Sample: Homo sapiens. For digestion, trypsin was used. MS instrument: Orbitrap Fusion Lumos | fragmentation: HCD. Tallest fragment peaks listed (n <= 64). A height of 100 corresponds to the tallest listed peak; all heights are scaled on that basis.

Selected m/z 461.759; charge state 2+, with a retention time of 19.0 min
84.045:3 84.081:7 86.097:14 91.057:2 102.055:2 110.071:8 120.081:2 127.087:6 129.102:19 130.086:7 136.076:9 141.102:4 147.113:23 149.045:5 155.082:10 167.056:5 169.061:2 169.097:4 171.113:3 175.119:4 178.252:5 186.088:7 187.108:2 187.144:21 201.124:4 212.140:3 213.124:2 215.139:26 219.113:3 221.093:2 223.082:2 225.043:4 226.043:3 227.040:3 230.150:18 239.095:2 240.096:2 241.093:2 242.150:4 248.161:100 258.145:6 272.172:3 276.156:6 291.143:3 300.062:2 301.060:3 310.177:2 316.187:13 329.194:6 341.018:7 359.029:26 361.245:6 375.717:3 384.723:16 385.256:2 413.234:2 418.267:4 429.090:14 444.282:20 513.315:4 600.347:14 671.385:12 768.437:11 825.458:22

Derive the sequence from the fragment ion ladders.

The 2+ precursor ion, m/z 461.759, has neutral mass 921.503 Da.

y ions: C-terminus first, starting mass water plus a proton (19.018):
y1 175.119: +156.101 = R
y2 272.172: +97.053 = P
y3 385.256: +113.084 = L/I
y4 513.315: +128.059 = Q
y5 600.347: +87.032 = S
y6 671.385: +71.038 = A
y7 768.437: +97.052 = P
y8 825.458: +57.021 = G
Gap between the last y ion and the whole peptide (MH+): 97.05 = P

The assignment is PGPASQLPR, and calculation gives its mass as 921.503 Da. The mass differences alone cannot distinguish L from I.

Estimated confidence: near certain
Matched peaks:
* 84.045 = imm. Q-NH3
* 86.097 = imm. L/I
* 127.087 = a2
* 155.082 = b2
* 175.119 = y1
* 272.172 = y2
* 375.717 = y7-H2O 2+
* 384.723 = y7 2+
* 385.256 = y3
* 413.234 = y8 2+
* 513.315 = y4
* 600.347 = y5
* 671.385 = y6
* 768.437 = y7
* 825.458 = y8